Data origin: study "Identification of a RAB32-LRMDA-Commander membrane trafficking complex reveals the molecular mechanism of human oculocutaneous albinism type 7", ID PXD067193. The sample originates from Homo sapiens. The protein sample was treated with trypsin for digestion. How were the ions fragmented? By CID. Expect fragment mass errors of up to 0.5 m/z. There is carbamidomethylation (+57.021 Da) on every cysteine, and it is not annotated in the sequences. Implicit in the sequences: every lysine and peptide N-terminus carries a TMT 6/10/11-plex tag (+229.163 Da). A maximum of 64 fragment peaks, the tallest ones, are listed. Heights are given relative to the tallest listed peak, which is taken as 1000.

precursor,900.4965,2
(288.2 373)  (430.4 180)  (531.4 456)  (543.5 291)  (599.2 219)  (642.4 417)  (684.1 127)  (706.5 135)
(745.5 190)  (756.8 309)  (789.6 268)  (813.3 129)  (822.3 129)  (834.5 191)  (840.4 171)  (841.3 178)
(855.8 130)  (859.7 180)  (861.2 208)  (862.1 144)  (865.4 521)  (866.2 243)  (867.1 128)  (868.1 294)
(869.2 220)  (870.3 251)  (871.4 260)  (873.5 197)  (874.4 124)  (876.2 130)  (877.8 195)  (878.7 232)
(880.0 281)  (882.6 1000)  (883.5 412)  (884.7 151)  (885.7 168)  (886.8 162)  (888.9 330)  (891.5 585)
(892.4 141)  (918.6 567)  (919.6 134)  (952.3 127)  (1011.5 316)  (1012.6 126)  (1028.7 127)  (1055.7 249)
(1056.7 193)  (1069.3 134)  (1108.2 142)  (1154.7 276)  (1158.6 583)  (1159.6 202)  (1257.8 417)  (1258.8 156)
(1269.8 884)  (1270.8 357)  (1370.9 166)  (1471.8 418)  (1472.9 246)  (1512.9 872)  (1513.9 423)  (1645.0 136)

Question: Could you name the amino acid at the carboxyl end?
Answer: Arginine, i.e. R.

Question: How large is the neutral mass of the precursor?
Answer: 1798.978 Da, the result of (m/z minus 1.00728) times 2.

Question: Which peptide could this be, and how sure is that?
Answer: VTLVFEHVDQDLR (confidence 99%)

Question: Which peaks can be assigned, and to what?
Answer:
m/z 288.2: y2
m/z 430.4: b2
m/z 531.4: y4
m/z 543.5: b3
m/z 642.4: b4
m/z 745.5: y6
m/z 789.6: b5
m/z 882.6: y7
m/z 883.5: y7 M+1
m/z 891.5: parent-H2O^2
m/z 918.6: b6
m/z 919.6: b6 M+1
m/z 1011.5: y8
m/z 1012.6: y8 M+1
m/z 1055.7: b7
m/z 1056.7: b7 M+1
m/z 1154.7: b8
m/z 1158.6: y9
m/z 1159.6: y9 M+1
m/z 1257.8: y10
m/z 1258.8: y10 M+1
m/z 1269.8: b9
m/z 1270.8: b9 M+1
m/z 1370.9: y11
m/z 1471.8: y12
m/z 1472.9: y12 M+1
m/z 1512.9: b11
m/z 1513.9: b11 M+1